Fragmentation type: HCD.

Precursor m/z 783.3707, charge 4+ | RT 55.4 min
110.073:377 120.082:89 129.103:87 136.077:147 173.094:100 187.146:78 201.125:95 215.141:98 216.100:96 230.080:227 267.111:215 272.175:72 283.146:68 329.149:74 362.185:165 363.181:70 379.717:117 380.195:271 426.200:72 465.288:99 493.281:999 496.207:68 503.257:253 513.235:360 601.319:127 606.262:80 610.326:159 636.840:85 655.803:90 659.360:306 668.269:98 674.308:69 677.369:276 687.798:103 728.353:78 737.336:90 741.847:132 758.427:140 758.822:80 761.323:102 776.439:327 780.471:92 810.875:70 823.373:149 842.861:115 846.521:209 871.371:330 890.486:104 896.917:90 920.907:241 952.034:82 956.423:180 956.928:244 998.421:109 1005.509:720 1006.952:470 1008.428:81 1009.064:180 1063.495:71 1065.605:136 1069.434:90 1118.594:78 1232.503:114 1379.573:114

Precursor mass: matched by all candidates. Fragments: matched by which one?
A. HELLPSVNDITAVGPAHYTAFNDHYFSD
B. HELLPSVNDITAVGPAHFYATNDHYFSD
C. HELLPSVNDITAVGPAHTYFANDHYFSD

Answer: B
Count of matched b and y ions: 19 for A, 21 for B and 19 for C.

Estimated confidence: 90%
Labelled peaks: 493.281 b4; 1005.509 b9; 1006.952 y18++; 110.073 Imm-H; 513.235 internal PSVND; 871.371 y15++; 776.439 b7; 659.360 b6-H2O; 677.369 b6; 380.195 b3; 503.257 b9++; 956.928 y17++ 13C; 920.907 y16++; 230.080 internal ND; 267.111 b2; 956.423 y17++; 362.185 b3-H2O; 610.326 b11++; 136.077 Imm-Y; 758.427 b7-H2O; 601.319 b11-H2O++; 379.717 b7-H2O++; 842.861 y14++; 1379.573 y11; 1232.503 y10; 890.486 b8; 173.094 internal TA; 465.288 a4; 668.269 y5; 215.141 internal IT; 216.100 internal TN; 1069.434 y9; 120.082 Imm-F; 636.840 b12-H2O++; 758.822 y12++; 187.146 internal IT-CO; 1118.594 b10; 329.149 internal VND; 1063.495 y19++; 363.181 internal GPAH